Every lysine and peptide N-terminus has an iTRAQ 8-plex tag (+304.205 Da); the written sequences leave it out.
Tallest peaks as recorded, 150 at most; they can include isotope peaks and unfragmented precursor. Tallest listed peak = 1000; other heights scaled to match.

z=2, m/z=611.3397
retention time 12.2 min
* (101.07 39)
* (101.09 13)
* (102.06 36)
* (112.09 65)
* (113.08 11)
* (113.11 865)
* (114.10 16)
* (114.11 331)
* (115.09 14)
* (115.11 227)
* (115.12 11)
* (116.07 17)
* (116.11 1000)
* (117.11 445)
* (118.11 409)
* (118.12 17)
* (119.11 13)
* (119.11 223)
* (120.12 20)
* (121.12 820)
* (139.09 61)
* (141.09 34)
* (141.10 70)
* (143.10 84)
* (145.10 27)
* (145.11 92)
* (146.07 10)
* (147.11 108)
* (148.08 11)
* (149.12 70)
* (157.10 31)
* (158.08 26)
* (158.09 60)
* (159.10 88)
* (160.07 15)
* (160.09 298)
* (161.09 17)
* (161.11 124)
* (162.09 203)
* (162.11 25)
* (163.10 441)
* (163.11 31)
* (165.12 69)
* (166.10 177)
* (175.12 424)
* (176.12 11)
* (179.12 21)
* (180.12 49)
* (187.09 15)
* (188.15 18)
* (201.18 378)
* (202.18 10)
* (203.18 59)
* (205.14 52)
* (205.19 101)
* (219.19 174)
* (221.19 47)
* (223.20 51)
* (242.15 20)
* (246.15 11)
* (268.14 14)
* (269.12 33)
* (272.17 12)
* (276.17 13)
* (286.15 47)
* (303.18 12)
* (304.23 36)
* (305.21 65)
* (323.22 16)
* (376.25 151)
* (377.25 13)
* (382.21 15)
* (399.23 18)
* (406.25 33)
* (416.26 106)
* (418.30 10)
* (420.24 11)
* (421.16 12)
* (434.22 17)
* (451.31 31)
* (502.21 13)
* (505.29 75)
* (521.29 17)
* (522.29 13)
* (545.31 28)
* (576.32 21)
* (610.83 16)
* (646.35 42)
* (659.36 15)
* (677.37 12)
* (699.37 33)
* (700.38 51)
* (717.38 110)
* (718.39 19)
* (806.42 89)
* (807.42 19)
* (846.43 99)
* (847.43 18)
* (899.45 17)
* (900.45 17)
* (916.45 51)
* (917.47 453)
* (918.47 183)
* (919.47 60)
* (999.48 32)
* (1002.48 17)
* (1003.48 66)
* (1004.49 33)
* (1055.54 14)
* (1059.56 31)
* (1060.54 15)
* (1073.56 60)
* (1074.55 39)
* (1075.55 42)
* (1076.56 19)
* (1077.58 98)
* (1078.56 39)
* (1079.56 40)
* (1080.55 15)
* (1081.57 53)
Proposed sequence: AEATELQR
Conf.: 99%
Close rivals: none in contention
Modifications: only the fixed ones | Chemical formula: C44[13C]7H88N15[15N]O18 | Theoretical neutral mass: 1220.6668 Da | Precursor mass error: -1.6 ppm | Share of listed intensity explained: 55% | Taxon: Acanthochromis polyacanthus | Precursor neutral mass: 1220.665 Da | Order not shown by the fragments: none
Peak assignments:
mz,ion
101.07,imm. Q
102.06,imm. E
112.09,imm. R-NH3
113.11,tag reporter
114.10,tag reporter
114.11,tag reporter
115.11,tag reporter
115.12,tag reporter
116.11,tag reporter
117.11,tag reporter
118.11,tag reporter
118.12,tag reporter
119.11,tag reporter
119.11,tag reporter
120.12,tag reporter
121.12,tag reporter
158.09,y1-NH3
175.12,y1
176.12,y1 isotope
286.15,y2-NH3
303.18,y2
305.21,tag ion
376.25,b1
377.25,b1 isotope
399.23,y3-NH3
416.26,y3
505.29,b2
545.31,y4
576.32,b3
646.35,y5
659.36,b4-H2O
677.37,b4
699.37,y6-H2O
717.38,y6
718.39,y6 isotope
806.42,b5
807.42,b5 isotope
846.43,y7
847.43,y7 isotope

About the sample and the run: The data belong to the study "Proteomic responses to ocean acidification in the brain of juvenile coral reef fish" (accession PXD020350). Sample organism: Acanthochromis polyacanthus. Experimental condition: material: whole brain; time: juvenile, 5 weeks old; extract: protein, tryptic peptides, SCX fractionated; mixed channels: control and elevated CO2 (short-term, long-term, inter-generational) for sensitive and tolerant parental phenotypes. Cleaved with trypsin. Instrument of acquisition: Q Exactive HF.